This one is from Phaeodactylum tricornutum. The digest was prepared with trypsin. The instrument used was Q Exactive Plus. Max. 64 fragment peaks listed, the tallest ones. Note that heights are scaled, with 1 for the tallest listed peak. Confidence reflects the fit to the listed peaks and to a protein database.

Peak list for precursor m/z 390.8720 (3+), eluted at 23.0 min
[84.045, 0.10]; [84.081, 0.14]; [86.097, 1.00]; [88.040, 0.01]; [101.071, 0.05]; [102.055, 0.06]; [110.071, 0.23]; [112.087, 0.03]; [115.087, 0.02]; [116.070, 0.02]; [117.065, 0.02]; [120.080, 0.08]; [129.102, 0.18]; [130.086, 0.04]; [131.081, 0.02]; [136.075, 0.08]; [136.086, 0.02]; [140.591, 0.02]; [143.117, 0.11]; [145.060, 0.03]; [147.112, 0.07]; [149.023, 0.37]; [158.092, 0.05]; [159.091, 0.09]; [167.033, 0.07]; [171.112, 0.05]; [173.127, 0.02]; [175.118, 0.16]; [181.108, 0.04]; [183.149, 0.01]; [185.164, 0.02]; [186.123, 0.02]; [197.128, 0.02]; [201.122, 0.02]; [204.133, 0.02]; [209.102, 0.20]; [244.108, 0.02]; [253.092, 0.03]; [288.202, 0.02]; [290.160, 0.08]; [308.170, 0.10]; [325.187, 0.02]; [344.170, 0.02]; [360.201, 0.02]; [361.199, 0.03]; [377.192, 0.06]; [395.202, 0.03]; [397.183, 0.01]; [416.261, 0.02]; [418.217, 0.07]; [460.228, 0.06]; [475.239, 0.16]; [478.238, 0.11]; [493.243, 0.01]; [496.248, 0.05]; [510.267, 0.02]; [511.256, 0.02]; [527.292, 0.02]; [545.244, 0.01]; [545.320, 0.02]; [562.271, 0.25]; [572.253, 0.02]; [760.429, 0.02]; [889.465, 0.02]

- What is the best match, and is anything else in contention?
  HAVSTLSGGWR (confident, 99%)

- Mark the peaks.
  m/z 175.118: y1+
m/z 361.199: y2+
m/z 418.217: y3+
m/z 475.239: y4+
m/z 562.271: y5+
m/z 209.102: b2+
m/z 308.170: b3+
m/z 395.202: b4+
m/z 496.248: b5+
m/z 158.092: y1-NH3+
m/z 344.170: y2-NH3+
m/z 545.244: y5-NH3+
m/z 290.160: b3-H2O+
m/z 478.238: b5-H2O+
m/z 181.108: a2+
m/z 117.065: int. SG-CO
m/z 143.117: int. AV-CO
m/z 145.060: int. SG
m/z 171.112: int. AV
m/z 173.127: int. LS-CO
m/z 201.122: int. LS
m/z 244.108: int. GW
m/z 86.097: immonium L/I
m/z 110.071: immonium H
m/z 112.087: immonium R-NH3
m/z 159.091: immonium W

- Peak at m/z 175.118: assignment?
  The ion y1+ gives the peak at m/z 175.118; it corresponds to the last residue (R), charge 1+.

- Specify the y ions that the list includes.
  y1, y2, y3, y4 and y5.